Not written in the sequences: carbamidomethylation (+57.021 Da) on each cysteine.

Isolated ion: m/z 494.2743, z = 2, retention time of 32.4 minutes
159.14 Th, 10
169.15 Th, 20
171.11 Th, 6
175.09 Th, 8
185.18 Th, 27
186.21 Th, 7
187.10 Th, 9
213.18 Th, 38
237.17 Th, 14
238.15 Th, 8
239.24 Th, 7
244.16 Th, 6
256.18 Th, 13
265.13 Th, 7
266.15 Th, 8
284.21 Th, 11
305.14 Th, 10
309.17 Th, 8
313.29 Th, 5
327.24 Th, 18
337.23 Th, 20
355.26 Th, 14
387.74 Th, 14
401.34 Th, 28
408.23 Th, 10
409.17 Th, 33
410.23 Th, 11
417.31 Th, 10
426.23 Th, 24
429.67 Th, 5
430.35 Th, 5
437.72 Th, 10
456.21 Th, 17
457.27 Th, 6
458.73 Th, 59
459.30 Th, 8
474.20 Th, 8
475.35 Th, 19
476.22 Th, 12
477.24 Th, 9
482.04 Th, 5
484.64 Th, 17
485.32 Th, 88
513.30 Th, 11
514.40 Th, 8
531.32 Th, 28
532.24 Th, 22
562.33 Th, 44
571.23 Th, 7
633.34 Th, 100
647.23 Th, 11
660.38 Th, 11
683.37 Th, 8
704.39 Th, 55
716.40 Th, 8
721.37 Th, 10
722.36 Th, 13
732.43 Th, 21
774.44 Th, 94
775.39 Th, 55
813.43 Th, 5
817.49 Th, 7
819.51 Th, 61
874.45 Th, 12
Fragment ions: 175.09 -> y1, 633.34 -> y5, 704.39 -> y6, 775.39 -> y7, 874.45 -> y8, 437.72 -> y8^2, 213.18 -> b2, 284.21 -> b3, 355.26 -> b4, 456.21 -> b5, 813.43 -> b8, 266.15 -> b3-H2O, 337.23 -> b4-H2O, 185.18 -> a2, 256.18 -> a3, 327.24 -> a4, 485.32 -> precursor-H2O^2, 457.27 -> b5 13C
Sequence: LVAATLDER, 0.98
Modified residues: none
Elemental formula: C42H74N12O15
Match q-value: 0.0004
From protein: 6-phosphogluconolactonase (AB1Y20_002024, A0AB34J895)
Protein's organism: Prymnesium parvum
Observed mass: 986.534 Da

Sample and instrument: Sample: Prymnesium parvum. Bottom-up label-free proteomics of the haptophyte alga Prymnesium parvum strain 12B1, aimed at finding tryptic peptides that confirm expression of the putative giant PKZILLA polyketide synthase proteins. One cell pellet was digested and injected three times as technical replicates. Protein digestion was performed with trypsin. For these measurements the instrument was Orbitrap Fusion and fragmentation was done by CID. The fragment scans are low resolution (about ±0.5 m/z).